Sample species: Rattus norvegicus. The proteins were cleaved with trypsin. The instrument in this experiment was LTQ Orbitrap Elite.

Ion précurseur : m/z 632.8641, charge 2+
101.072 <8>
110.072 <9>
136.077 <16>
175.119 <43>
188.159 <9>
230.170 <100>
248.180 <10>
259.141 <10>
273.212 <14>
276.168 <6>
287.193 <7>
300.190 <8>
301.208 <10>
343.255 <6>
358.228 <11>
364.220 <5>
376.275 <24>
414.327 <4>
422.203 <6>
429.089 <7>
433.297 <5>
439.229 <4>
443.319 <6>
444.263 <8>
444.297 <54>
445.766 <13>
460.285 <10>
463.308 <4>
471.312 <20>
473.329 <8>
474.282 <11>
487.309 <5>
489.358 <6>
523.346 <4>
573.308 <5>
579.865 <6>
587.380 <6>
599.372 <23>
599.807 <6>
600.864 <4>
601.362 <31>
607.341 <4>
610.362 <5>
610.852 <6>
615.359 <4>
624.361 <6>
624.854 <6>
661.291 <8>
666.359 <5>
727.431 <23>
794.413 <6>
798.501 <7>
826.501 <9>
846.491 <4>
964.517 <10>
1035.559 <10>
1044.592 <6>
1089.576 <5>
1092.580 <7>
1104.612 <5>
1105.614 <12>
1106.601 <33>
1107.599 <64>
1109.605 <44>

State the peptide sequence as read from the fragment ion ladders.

From precursor m/z 632.8641 and charge 2+, the neutral mass comes to 1263.714 Da.

y ions in order from the C-terminus, measured from water plus a proton (19.018):
y1 175.119: +156.101 = R
y2 276.168: +101.049 = T
y3 439.229: +163.061 = Y
y5 666.359: +227.130 = tentatively A + R, or L/I + N, or Q + V, order unknown
y6 794.413: +128.054 = Q
y8 964.517: +170.104 = tentatively A + V, or G + L/I, order unknown
Gap from the last y ion to MH+: 300.20 = A with the terminal +229.16

b series, N-terminal end first, starting from the mass of a proton (1.007):
b1 301.208: +300.201 = A with the terminal +229.16
b2 358.228: +57.020 = G
b3 471.312: +113.084 = L/I
b4 599.372: +128.060 = Q
b5 727.431: +128.059 = Q
b6 826.501: +99.070 = V
Whole peptide (MH+, less water) minus the last b ion: 420.21 = a stretch of undetermined residues

The match is [TMT6plex]-AGIQQVYTR (calculated mass 1263.714 Da). The masses do not tell L from I, so that choice is not read from the ladders.

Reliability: 0.99
Assigned peaks:
* 175.119 = y1
* 276.168 = y2
* 439.229 = y3
* 666.359 = y5
* 794.413 = y6
* 964.517 = y8
* 301.208 = b1
* 358.228 = b2
* 471.312 = b3
* 599.372 = b4
* 727.431 = b5
* 826.501 = b6
* 259.141 = y2-17
* 422.203 = y3-17
* 273.212 = a1
* 443.319 = a3
* 798.501 = a6
* 101.072 = Imm-Q
* 136.077 = Imm-Y
* 230.170 = whole tag